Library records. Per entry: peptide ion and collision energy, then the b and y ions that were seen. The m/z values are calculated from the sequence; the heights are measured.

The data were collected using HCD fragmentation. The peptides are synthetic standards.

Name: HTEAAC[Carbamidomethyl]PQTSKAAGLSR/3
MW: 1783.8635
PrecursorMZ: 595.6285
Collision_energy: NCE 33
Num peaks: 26
175.1190 21 y1
239.1139 53 b2
262.1510 8 y2
335.6343 6 b6++
351.7165 7 y7++
368.1565 8 b3
395.2325 8 y8++
432.2565 28 y4
439.1936 12 b4
445.7563 10 y9++
503.2936 44 y5
510.2307 31 b5
558.3120 64 y11++
574.3307 85 y6
638.3273 31 y12++
670.2614 82 b6
673.8459 12 y13++
702.4257 35 y7
709.3644 13 y14++
773.8857 29 y15++
789.4577 63 y8
824.4096 41 y16++
890.5054 77 y9
895.3727 9 b8
1115.6167 100 y11
1275.6473 8 y12

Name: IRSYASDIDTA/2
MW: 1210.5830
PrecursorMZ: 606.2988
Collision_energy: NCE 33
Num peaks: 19
191.1026 33 y2
270.1924 3 b2
296.1661 2 b5++
306.1296 3 y3
339.6821 1 b6++
357.2245 1 b3
397.1956 8 b7++
419.2137 1 y4
453.7376 1 b8++
511.2511 2 b9++
520.2878 5 b4
561.7749 5 b10++
591.3250 12 b5
678.3569 8 b6
793.3839 100 b7
906.4680 20 b8
1021.4949 50 b9
1098.5062 1 y10
1122.5426 1 b10

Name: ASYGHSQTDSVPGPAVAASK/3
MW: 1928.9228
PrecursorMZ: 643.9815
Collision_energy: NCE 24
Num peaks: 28
147.1128 1 y1
159.0764 1 b2
234.1448 1 y2
305.1819 1 y3
322.1923 7 y7++
350.7030 1 y8++
376.2191 2 y4
399.2294 96 y9++
416.6828 1 b8++
448.7636 2 y10++
474.1963 6 b9++
475.2875 1 y5
516.2201 1 b5
517.7123 17 b10++
546.3246 1 y6
567.2465 4 b11++
603.2521 1 b6
643.3774 11 y7
700.3988 8 y8
731.3107 2 b7
797.4516 100 y9
832.3584 1 b8
886.4341 1 y18++
896.5200 1 y10
947.3854 3 b9
983.5520 1 y11
1034.4174 16 b10
1133.4858 16 b11

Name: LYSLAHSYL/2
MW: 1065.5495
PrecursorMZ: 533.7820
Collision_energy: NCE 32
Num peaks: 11
132.1019 22 y1
277.1547 38 b2
295.1652 6 y2
364.1867 9 b3
519.2562 38 y4
590.2933 20 y5
703.3774 9 y6
772.3988 26 b7
790.4094 100 y7
935.4622 15 b8
953.4727 34 y8

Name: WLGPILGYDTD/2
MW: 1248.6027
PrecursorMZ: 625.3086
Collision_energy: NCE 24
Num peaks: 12
134.0448 37 y1
235.0925 82 y2
300.1707 35 b2
350.1194 21 y3
567.3289 100 b5
570.2042 47 y5
680.4130 85 b6
683.2883 94 y6
737.4344 15 b7
900.4978 36 b8
1015.5247 67 b9
1116.5724 31 b10

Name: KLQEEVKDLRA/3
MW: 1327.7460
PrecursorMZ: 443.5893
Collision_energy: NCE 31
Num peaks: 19
242.1863 3 b2
246.1561 4 y2
301.6847 14 y5++
351.2189 15 y6++
359.2401 100 y3
370.2449 4 b3
415.7402 2 y7++
474.2671 79 y4
480.2614 9 y8++
485.7638 4 b8++
499.2875 7 b4
544.2908 17 y9++
600.8328 38 y10++
602.3621 50 y5
628.3301 14 b5
701.4304 19 y6
727.3985 4 b6
830.4730 17 y7
959.5156 29 y8

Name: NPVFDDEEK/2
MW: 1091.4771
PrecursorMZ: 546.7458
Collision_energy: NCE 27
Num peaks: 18
147.1128 9 y1
212.1030 21 b2
276.1554 15 y2
311.1714 33 b3
391.6638 1 y6++
405.1980 6 y3
441.1980 8 y7++
458.2398 3 b4
489.7244 94 y8++
520.2249 28 y4
573.2667 1 b5
635.2519 45 y5
688.2937 2 b6
782.3203 100 y6
817.3363 2 b7
881.3887 35 y7
946.3788 1 b8
978.4415 4 y8

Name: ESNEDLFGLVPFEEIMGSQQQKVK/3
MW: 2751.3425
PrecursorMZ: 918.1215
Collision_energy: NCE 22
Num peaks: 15
217.0819 8 b2
331.1248 4 b3
460.1674 12 b4
575.1943 13 b5
688.2784 15 b6
824.9218 26 y14++
835.3469 14 b7
874.4560 17 y15++
930.9980 5 y16++
959.5088 58 y17++
1005.4524 5 b9
1033.0430 52 y18++
1033.5459 100 y9
1089.5850 10 y19++
1147.0985 10 y20++

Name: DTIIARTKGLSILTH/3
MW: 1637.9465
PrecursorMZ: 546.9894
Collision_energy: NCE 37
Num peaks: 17
129.0659 2 y2++
156.0768 100 y1
217.0819 24 b2
257.1244 38 y2
330.1660 5 b3
370.2085 11 y3
443.2500 1 b4
478.7798 2 b9++
483.2926 3 y4
535.3218 1 b10++
563.3406 2 y10++
570.3246 6 y5
598.8591 18 y11++
655.4012 37 y12++
670.3882 2 b6
711.9432 16 y13++
899.5309 2 b8

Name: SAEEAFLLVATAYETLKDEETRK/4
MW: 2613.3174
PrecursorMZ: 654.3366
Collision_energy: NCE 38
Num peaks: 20
147.1128 30 y1
159.0764 52 b2
404.2616 28 y3
488.1987 18 b5
560.3038 17 y9++
635.2672 23 b6
662.3468 34 y5
706.3568 45 y11++
741.8754 39 y12++
748.3512 42 b7
777.3737 61 y6
792.3992 56 y13++
827.9178 100 y14++
861.4352 28 b8
877.4520 49 y15++
905.4687 62 y7
1018.5527 23 y8
1119.6005 56 y9
1248.6431 32 y10
1411.7063 20 y11

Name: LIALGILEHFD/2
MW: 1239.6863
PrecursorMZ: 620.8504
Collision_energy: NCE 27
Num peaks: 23
134.0448 1 y1
227.1754 73 b2
281.1132 3 y2
298.2125 70 b3
387.1951 1 y6++
411.2966 7 b4
415.7058 1 y7++
418.1721 23 y3
468.3181 10 b5
472.2478 3 y8++
480.7975 1 b9++
507.7664 3 y9++
547.2147 12 y4
564.3084 2 y10++
581.4021 5 b6
660.2988 22 y5
694.4861 1 b7
773.3828 11 y6
830.4043 71 y7
943.4883 31 y8
960.5877 2 b9
1014.5255 100 y9
1127.6095 5 y10